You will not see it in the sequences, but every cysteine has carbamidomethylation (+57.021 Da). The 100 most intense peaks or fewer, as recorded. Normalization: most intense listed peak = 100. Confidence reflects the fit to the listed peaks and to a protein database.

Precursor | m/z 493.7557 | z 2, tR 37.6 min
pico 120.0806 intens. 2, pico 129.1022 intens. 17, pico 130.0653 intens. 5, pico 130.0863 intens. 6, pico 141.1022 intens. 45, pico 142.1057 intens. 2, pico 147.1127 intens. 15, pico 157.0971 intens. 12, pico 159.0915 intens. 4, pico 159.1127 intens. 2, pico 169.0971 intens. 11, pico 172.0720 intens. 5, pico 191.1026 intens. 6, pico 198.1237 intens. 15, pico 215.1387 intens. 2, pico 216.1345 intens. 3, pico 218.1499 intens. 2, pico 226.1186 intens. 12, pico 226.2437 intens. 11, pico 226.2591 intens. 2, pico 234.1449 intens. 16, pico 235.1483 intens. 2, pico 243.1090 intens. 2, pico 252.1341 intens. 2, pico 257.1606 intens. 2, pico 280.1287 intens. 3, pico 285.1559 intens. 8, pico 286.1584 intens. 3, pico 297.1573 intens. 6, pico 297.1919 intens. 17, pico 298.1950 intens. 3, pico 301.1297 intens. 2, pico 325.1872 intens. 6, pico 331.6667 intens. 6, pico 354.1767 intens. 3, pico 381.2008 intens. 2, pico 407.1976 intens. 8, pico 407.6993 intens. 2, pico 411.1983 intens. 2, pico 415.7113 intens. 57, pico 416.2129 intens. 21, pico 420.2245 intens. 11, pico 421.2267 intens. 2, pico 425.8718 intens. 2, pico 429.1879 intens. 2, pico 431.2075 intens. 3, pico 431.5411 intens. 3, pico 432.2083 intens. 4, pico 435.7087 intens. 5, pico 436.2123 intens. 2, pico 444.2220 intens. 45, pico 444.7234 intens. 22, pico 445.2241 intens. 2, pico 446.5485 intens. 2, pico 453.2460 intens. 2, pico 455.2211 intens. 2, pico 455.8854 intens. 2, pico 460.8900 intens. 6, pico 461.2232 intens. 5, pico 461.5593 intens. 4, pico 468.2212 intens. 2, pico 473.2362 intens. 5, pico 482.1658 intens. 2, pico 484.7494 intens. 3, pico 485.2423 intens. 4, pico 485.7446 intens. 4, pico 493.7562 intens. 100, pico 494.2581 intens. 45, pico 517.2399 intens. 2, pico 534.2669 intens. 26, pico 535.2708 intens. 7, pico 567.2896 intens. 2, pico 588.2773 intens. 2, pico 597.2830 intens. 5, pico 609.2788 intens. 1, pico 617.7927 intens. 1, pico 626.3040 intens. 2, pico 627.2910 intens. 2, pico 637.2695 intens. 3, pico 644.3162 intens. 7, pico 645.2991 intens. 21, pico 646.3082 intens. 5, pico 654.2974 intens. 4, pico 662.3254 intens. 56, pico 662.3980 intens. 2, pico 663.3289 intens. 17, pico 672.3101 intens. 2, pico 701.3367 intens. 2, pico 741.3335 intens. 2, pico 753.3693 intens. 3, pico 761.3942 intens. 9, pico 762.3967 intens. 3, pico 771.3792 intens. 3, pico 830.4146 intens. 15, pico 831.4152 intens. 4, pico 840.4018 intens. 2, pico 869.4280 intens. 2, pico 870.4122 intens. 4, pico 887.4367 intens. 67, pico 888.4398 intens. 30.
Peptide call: VGS(-18.01)VQNWSK - 90%
PTMs: dehydration on S3
Molecular formula: C44H67N13O13
Intensity explained: 87%
Cleavages seen: 8 of 8
Protein match: Aluminum induced protein with YGL and LRDR motifs (At3g22850, Q9LIL3)
Stretches of unproven order: none
Ion assignments: 147.1127 -> y1; 234.1449 -> y2; 420.2245 -> y3; 534.2669 -> y4; 662.3254 -> y5; 331.6667 -> y5++; 761.3942 -> y6; 381.2008 -> y6++; 830.4146 -> y7; 415.7113 -> y7++; 887.4367 -> y8; 444.2220 -> y8++; 157.0971 -> b2; 226.1186 -> b3; 325.1872 -> b4; 453.2460 -> b5; 567.2896 -> b6; 753.3693 -> b7; 840.4018 -> b8; 130.0863 -> y1-NH3; 216.1345 -> y2-H2O; 517.2399 -> y4-NH3; 644.3162 -> y5-H2O; 645.2991 -> y5-NH3; 407.1976 -> y7-NH3++; 869.4280 -> y8-H2O; 870.4122 -> y8-NH3; 435.7087 -> y8-NH3++; 129.1022 -> a2; 198.1237 -> a3; 297.1919 -> a4; 484.7494 -> p-H2O++; 485.2423 -> p-NH3++; 493.7562 -> p++; 141.1022 -> int. S(-18.01)V-CO; 169.0971 -> int. S(-18.01)V; 243.1090 -> int. QN; 297.1573 -> int. S(-18.01)VQ; 301.1297 -> int. NW; 354.1767 -> int. GS(-18.01)VQ; 411.1983 -> int. S(-18.01)VQN; 429.1879 -> int. QNW; 159.0915 -> immonium W; 142.1057 -> int. S(-18.01)V-CO isotope; 235.1483 -> y2 isotope; 298.1950 -> a4 isotope; 407.6993 -> y7-NH3++ isotope; 416.2129 -> y7++ isotope; 421.2267 -> y3 isotope; 436.2123 -> y8-NH3++ isotope; 444.7234 -> y8++ isotope; 445.2241 -> y8++ 2nd isotope; 485.7446 -> p-NH3++ isotope; 494.2581 -> p++ isotope; 535.2708 -> y4 isotope; 646.3082 -> y5-NH3 isotope; 663.3289 -> y5 isotope; 762.3967 -> y6 isotope; 831.4152 -> y7 isotope; 888.4398 -> y8 isotope

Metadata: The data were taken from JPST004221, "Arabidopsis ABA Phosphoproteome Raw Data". Material from Arabidopsis thaliana was analysed. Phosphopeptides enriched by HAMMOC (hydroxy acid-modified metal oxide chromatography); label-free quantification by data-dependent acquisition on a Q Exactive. Sample details: strain: Col-0; genotype: wild type; material: root; treatment: abscisic acid (ABA); dose: 50 µM; time: 0 min; extract: phosphopeptide enrichment (HAMMOC). The proteins were cleaved with trypsin. The mass spectrometer used was Q Exactive, with HCD as the fragmentation method.